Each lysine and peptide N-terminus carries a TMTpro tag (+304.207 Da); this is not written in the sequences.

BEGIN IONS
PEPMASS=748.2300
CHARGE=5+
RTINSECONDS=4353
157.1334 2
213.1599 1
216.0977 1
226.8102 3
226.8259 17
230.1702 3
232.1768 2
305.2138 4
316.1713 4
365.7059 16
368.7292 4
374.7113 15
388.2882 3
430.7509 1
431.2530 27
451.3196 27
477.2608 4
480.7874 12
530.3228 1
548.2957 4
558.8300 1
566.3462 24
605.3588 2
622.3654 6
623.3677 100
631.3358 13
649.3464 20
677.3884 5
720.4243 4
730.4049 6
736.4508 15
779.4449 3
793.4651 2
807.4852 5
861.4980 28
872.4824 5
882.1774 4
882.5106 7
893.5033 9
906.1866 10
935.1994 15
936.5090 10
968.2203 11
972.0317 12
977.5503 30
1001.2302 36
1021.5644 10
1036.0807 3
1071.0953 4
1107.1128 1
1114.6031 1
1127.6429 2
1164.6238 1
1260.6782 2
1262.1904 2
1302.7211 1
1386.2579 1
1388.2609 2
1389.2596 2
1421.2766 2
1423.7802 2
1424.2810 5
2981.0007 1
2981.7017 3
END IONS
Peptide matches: {"GDATVLVVGADDKVETRPIVASQAIGDK": 0.90}
Modifications: only the fixed ones
Theoretical neutral mass: 3736.1192 Da
Precursor neutral mass: 3736.114 Da
Residues whose order the peaks leave open: G1-D2, V5-L6, G9-D11, D12-V20, A21-Q23
Peaks accounted for: internal VL at 213.16, internal SQ at 216.10, cleaved tag at 305.21, y4^2 at 368.73, y1 at 451.32, b2 at 477.26, b3 at 548.30, y2 at 566.35, y3-H2O at 605.36, y3 at 623.37, b4-H2O at 631.34, b4 at 649.35, b5-H2O at 730.40, y4 at 736.45, y5 at 807.49, b6 at 861.50, b20^3 at 882.18, b20^3 isotope at 882.51, y20^3 at 893.50, b23^3 at 977.55, b24^3 at 1001.23, b11 at 1302.72

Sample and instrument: Cleaved with trypsin. Acquisition was done on Orbitrap Fusion Lumos.